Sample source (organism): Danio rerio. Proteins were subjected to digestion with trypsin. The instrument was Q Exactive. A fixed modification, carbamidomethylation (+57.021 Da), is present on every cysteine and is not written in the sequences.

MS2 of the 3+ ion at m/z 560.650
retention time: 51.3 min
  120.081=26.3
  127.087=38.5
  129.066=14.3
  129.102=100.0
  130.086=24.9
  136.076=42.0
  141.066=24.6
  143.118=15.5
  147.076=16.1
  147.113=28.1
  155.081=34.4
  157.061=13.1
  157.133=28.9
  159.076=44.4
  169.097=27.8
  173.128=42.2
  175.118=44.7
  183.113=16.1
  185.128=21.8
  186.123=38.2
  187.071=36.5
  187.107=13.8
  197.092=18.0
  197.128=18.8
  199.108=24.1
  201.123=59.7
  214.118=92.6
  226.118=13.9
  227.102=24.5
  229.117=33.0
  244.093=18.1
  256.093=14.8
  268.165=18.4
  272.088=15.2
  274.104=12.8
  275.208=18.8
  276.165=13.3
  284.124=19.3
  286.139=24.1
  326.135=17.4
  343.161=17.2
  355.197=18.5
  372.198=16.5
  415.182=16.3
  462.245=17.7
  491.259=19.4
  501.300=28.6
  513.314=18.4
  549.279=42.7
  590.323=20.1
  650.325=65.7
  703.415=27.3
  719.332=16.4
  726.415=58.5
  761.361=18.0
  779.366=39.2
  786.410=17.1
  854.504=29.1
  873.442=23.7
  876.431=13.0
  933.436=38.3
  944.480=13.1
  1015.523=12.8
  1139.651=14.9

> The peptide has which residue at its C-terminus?
K (lysine).

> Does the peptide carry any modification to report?
No, none.

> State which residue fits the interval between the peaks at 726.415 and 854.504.
Gap: 128.089 | Match: lysine (K) | Residue mass: 128.095

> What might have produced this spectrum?
1. VNVEVDAVKPQPEKK: almost certain

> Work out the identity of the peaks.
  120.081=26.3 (?)
  127.087=38.5 (?)
  129.066=14.3 (?)
  129.102=100.0 (y1-H2O+)
  130.086=24.9 (y1-NH3+)
  136.076=42.0 (?)
  141.066=24.6 (?)
  143.118=15.5 (?)
  147.076=16.1 (?)
  147.113=28.1 (y1+)
  155.081=34.4 (?)
  157.061=13.1 (?)
  157.133=28.9 (?)
  159.076=44.4 (?)
  169.097=27.8 (?)
  173.128=42.2 (?)
  175.118=44.7 (?)
  183.113=16.1 (?)
  185.128=21.8 (?)
  186.123=38.2 (a2+)
  187.071=36.5 (?)
  187.107=13.8 (?)
  197.092=18.0 (b2-NH3+)
  197.128=18.8 (?)
  199.108=24.1 (?)
  201.123=59.7 (?)
  214.118=92.6 (b2+)
  226.118=13.9 (?)
  227.102=24.5 (?)
  229.117=33.0 (?)
  244.093=18.1 (?)
  256.093=14.8 (?)
  268.165=18.4 (?)
  272.088=15.2 (?)
  274.104=12.8 (?)
  275.208=18.8 (y2+)
  276.165=13.3 (?)
  284.124=19.3 (?)
  286.139=24.1 (internal VDA)
  326.135=17.4 (?)
  343.161=17.2 (internal NVE)
  355.197=18.5 (y6-NH3++)
  372.198=16.5 (?)
  415.182=16.3 (internal EVDA)
  462.245=17.7 (?)
  491.259=19.4 (?)
  501.300=28.6 (y4+)
  513.314=18.4 (?)
  549.279=42.7 (?)
  590.323=20.1 (b11++)
  650.325=65.7 (?)
  703.415=27.3 (?)
  719.332=16.4 (?)
  726.415=58.5 (y6+)
  761.361=18.0 (?)
  779.366=39.2 (?)
  786.410=17.1 (?)
  854.504=29.1 (y7+)
  873.442=23.7 (?)
  876.431=13.0 (?)
  933.436=38.3 (?)
  944.480=13.1 (?)
  1015.523=12.8 (?)
  1139.651=14.9 (y10+)

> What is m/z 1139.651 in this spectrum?
What appears at m/z 1139.651 is y10+, namely the last 10 residues (DAVKPQPEKK), charge 1+.

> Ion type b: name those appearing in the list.
b2 and b11.